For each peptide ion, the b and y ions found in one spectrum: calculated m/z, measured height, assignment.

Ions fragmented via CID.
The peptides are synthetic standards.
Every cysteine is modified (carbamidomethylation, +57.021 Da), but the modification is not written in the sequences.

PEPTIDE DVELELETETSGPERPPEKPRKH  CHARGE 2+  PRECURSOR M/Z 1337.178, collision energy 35
440.273 1 y3
457.229 1 b4
537.326 2 y4
586.272 1 b5
665.421 10 y5
685.886 1 y11(2+)
699.356 1 b6
714.397 2 y12(2+)
757.913 1 y13(2+)
794.463 1 y6
808.437 9 y14(2+)
828.399 1 b7
843.397 1 b15(2+)
872.958 1 y15(2+)
891.516 2 y7
923.482 13 y16(2+)
929.446 1 b8
988.003 1 y17(2+)
988.569 16 y8
1044.545 12 y18(2+)
1058.489 1 b9
1109.067 1 y19(2+)
1117.545 1 b20(2+)
1144.670 10 y9
1159.536 1 b10
1165.609 15 y20(2+)
1195.595 14 b21(2+)
1230.130 2 y21(2+)
1246.568 4 b11
1259.643 100 b22(2+)
1273.712 2 y10
1279.664 54 y22(2+)
1303.590 1 b12

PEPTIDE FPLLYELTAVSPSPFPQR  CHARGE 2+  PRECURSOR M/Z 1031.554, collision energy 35
303.178 1 y2
358.213 1 b3
400.230 7 y3
471.297 4 b4
507.772 3 y9(2+)
543.291 2 y10(2+)
547.299 1 y4
634.360 4 b5
644.352 8 y5
650.356 3 y12(2+)
714.878 5 y13(2+)
731.383 7 y6
763.403 7 b6
796.409 1 y14(2+)
828.436 56 y7
876.487 12 b7
909.493 2 y16(2+)
915.468 100 y8
958.020 6 y17(2+)
977.534 17 b8
1014.537 40 y9
1048.571 10 b9
1085.574 23 y10
1147.640 36 b10
1186.621 22 y11
1234.672 10 b11
1299.706 13 y12
1331.725 3 b12
1418.757 3 b13
1428.748 18 y13
1515.809 1 b14
1591.812 10 y14
1662.878 7 b15
1704.896 2 y15
1817.980 1 y16
1887.989 3 b17
1915.032 4 y17

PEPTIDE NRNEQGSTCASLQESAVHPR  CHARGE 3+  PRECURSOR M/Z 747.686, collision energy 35
271.151 2 b2
272.172 34 y2
290.172 1 y5(2+)
321.651 1 b5(2+)
333.688 3 y6(2+)
350.162 1 b6(2+)
385.194 2 b3
393.678 2 b7(2+)
398.209 2 y7(2+)
409.231 47 y3
444.202 4 b8(2+)
462.238 3 y8(2+)
508.299 23 y4
514.237 9 b4
518.780 8 y9(2+)
524.217 3 b9(2+)
559.736 4 b10(2+)
562.296 10 y10(2+)
579.336 21 y5
597.815 5 y11(2+)
603.252 12 b11(2+)
642.295 21 b5
659.794 4 b12(2+)
666.368 52 y6
677.830 8 y12(2+)
699.317 7 b6
723.823 4 b13(2+)
728.354 7 y13(2+)
786.349 8 b7
788.344 14 b14(2+)
795.411 52 y7
800.381 7 y15(2+)
831.860 7 b15(2+)
864.410 6 y16(2+)
867.379 5 b16(2+)
887.397 12 b8
916.913 13 b17(2+)
923.469 63 y8
928.931 2 y17(2+)
985.443 100 b18(2+)
985.953 100 y18(2+)
1036.553 13 y9
1047.427 11 b9
1064.003 1 y19(2+)
1118.464 11 b10
1123.585 15 y10
1194.623 5 y11
1205.496 13 b11
1318.580 11 b12
1354.653 2 y12
1446.639 3 b13
1455.701 1 y13
1575.682 1 b14
1662.714 1 b15
1733.751 1 b16
1832.819 1 b17

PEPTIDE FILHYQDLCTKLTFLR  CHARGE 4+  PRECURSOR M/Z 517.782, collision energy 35
175.119 2 y1
218.139 1 y3(2+)
256.155 1 b4(2+)
261.160 50 b2
268.663 1 y4(2+)
288.203 4 y2
293.520 1 y7(3+)
325.205 3 y5(2+)
337.687 1 b5(2+)
346.864 5 y8(3+)
374.244 2 b3
384.558 4 y9(3+)
389.253 3 y6(2+)
401.716 7 b6(2+)
422.901 2 y10(3+)
435.271 9 y3
439.777 7 y7(2+)
459.229 15 b7(2+)
465.587 2 y11(3+)
511.303 9 b4
511.603 9 b12(3+)
519.792 1 y8(2+)
519.941 1 y12(3+)
536.319 17 y4
545.285 2 b13(3+)
576.334 30 y9(2+)
594.308 1 b14(3+)
595.787 2 b9(2+)
603.322 3 y14(3+)
633.847 58 y10(2+)
646.311 4 b10(2+)
649.403 19 y5
674.366 2 b5
697.877 12 y11(2+)
710.358 3 b11(2+)
766.900 1 b12(2+)
777.498 4 y6
779.408 100 y12(2+)
802.425 2 b6
817.424 2 b13(2+)
847.938 4 y13(2+)
878.546 2 y7
890.958 1 b14(2+)
904.480 1 y14(2+)
917.452 6 b7
947.500 1 b15(2+)
1030.536 2 b8
1038.576 1 y8
1151.661 1 y9
1190.566 1 b9
1266.688 1 y10
1291.614 1 b10

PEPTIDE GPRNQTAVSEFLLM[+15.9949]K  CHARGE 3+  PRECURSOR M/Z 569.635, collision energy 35
204.120 1 y3(2+)
213.116 2 b4(2+)
260.662 4 y4(2+)
277.146 5 b5(2+)
294.148 18 y2
311.183 3 b3
327.670 7 b6(2+)
334.196 3 y5(2+)
363.188 39 b7(2+)
398.717 25 y6(2+)
407.232 42 y3
412.722 73 b8(2+)
425.226 5 b4
442.233 33 y7(2+)
456.238 32 b9(2+)
491.768 36 y8(2+)
520.316 70 y4
520.760 70 b10(2+)
527.286 9 y9(2+)
553.284 15 b5
594.294 28 b11(2+)
641.839 22 y11(2+)
650.836 28 b12(2+)
654.332 23 b6
667.385 66 y5
698.861 12 y12(2+)
707.378 37 b13(2+)
725.369 37 b7
776.911 2 y13(2+)
780.896 72 b14(2+)
796.427 41 y6
824.437 24 b8
825.438 11 y14(2+)
883.459 100 y7
911.469 3 b9
982.528 33 y8
1040.512 1 b10
1053.565 7 y9
1154.613 1 y10
1187.580 1 b11
1282.671 1 y11
1300.664 1 b12

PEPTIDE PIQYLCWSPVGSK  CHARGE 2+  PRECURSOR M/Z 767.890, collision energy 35
234.145 1 y2
287.663 1 y6(2+)
291.166 14 y3
339.203 27 b3
380.703 1 y7(2+)
390.235 1 y4
460.718 3 y8(2+)
487.287 40 y5
502.266 23 b4
517.260 2 y9(2+)
574.320 58 y6
615.350 32 b5
662.821 31 y11(2+)
719.363 7 y12(2+)
760.399 34 y7
775.381 8 b6
920.429 100 y8
961.460 30 b7
1033.514 49 y9
1048.492 26 b8
1145.545 1 b9
1196.577 55 y10
1244.613 18 b10
1301.635 5 b11
1324.635 37 y11
1388.667 6 b12
1437.719 1 y12

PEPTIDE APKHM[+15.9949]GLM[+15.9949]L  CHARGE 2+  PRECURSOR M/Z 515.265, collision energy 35
169.097 6 b2
279.137 29 y2
291.147 1 b5(2+)
297.192 13 b3
367.172 1 y6(2+)
376.200 6 b7(2+)
392.221 3 y3
431.220 31 y7(2+)
434.251 4 b4
449.717 100 b8(2+)
479.746 54 y8(2+)
581.286 11 b5
596.278 13 y5
638.308 2 b6
733.337 27 y6
751.392 24 b7
861.432 9 y7
898.427 1 b8
958.485 1 y8

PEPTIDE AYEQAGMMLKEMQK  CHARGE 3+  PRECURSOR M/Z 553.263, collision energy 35
235.108 10 b2
268.131 1 y4(2+)
275.171 1 y2
332.178 1 y5(2+)
364.150 3 b3
388.720 1 y6(2+)
406.212 1 y3
454.241 4 y7(2+)
492.209 2 b4
519.761 3 y8(2+)
535.254 8 y4
548.272 6 y9(2+)
562.267 1 b10(2+)
563.246 2 b5
583.790 9 y10(2+)
620.267 1 b6
626.789 1 b11(2+)
647.819 20 y11(2+)
663.349 1 y5
692.309 1 b12(2+)
712.341 100 y12(2+)
751.308 1 b7
756.338 1 b13(2+)
776.433 1 y6
793.872 6 y13(2+)
882.348 1 b8
907.474 1 y7
995.432 1 b9
1038.514 1 y8
1095.536 1 y9

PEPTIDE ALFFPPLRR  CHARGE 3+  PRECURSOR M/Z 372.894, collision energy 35
166.114 1 y2(2+)
175.119 1 y1
185.128 9 b2
222.656 1 y3(2+)
271.182 1 y4(2+)
319.708 2 y5(2+)
331.220 1 y2
332.197 2 b3
393.243 7 y6(2+)
444.304 1 y3
466.777 100 y7(2+)
471.782 1 b8(2+)
479.265 1 b4
523.319 1 y8(2+)
541.357 1 y4
576.318 1 b5
638.410 1 y5
785.478 1 y6
786.455 1 b7

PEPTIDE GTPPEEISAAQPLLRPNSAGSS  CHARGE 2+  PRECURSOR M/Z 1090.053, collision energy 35
321.140 1 y4
353.182 1 b4
408.173 1 y5
482.225 1 b5
522.215 1 y6
611.267 2 b6
613.828 1 y12(2+)
619.268 15 y7
649.347 1 y13(2+)
684.865 1 y14(2+)
724.351 12 b7
728.381 1 y15(2+)
775.369 35 y8
780.923 1 b15(2+)
784.923 1 y16(2+)
811.383 4 b8
829.449 1 b16(2+)
849.444 1 y17(2+)
882.420 8 b9
888.453 11 y9
913.966 1 y18(2+)
929.987 2 b18(2+)
953.457 11 b10
994.016 7 b20(2+)
1037.532 12 b21(2+)
1061.542 1 y21(2+)
1081.516 5 b11
1098.590 100 y11
1178.569 1 b12
1226.649 26 y12
1291.653 4 b13
1297.686 28 y13
1368.723 18 y14
1404.737 13 b14
1455.755 37 y15
1560.838 26 b15
1568.839 9 y16
1657.891 1 b16
1697.882 4 y17
1771.934 1 b17
1826.924 1 y18
1858.966 1 b18
1923.977 5 y19

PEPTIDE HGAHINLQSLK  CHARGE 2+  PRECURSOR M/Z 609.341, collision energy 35
195.088 18 b2
260.197 7 y2
266.125 16 b3
315.659 6 b6(2+)
347.229 16 y3
372.201 9 b7(2+)
403.184 16 b4
408.253 1 y7(2+)
436.230 15 b8(2+)
475.287 46 y4
479.746 36 b9(2+)
512.301 16 y9(2+)
516.268 34 b5
536.288 21 b10(2+)
540.812 100 y10(2+)
588.372 15 y5
630.311 11 b6
702.414 45 y6
743.395 17 b7
815.499 41 y7
871.453 22 b8
952.557 67 y8
958.485 12 b9
1023.595 46 y9
1071.569 21 b10
1080.616 24 y10

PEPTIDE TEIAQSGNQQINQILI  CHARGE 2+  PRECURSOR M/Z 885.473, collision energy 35
344.182 19 b3
358.270 11 y3
415.219 17 b4
486.329 4 y4
543.277 38 b5
600.372 28 y5
630.309 14 b6
687.331 10 b7
713.456 15 y6
801.374 16 b8
841.514 69 y7
929.432 30 b9
969.573 13 y8
1057.491 26 b10
1083.616 6 y9
1140.637 17 y10
1170.575 100 b11
1227.669 50 y11
1284.618 16 b12
1355.728 25 y12
1412.676 22 b13
1426.765 34 y13
1525.760 35 b14
1539.849 2 y14

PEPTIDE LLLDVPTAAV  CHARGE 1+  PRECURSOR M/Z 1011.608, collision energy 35
340.259 1 b3
361.208 1 y4
455.286 2 b4
458.261 100 y5
554.355 11 b5
557.329 5 y6
651.408 2 b6
672.356 3 y7
752.455 4 b7
785.440 7 y8
823.492 56 b8
894.529 63 b9
898.524 1 y9

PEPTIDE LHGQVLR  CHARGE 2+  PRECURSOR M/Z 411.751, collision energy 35
175.119 6 y1
251.150 62 b2
258.169 2 y4(2+)
288.203 2 y2
308.172 4 b3
355.209 67 y6(2+)
387.271 3 y3
436.230 1 b4
515.330 5 y4
535.299 2 b5
572.352 100 y5
648.383 4 b6
709.410 1 y6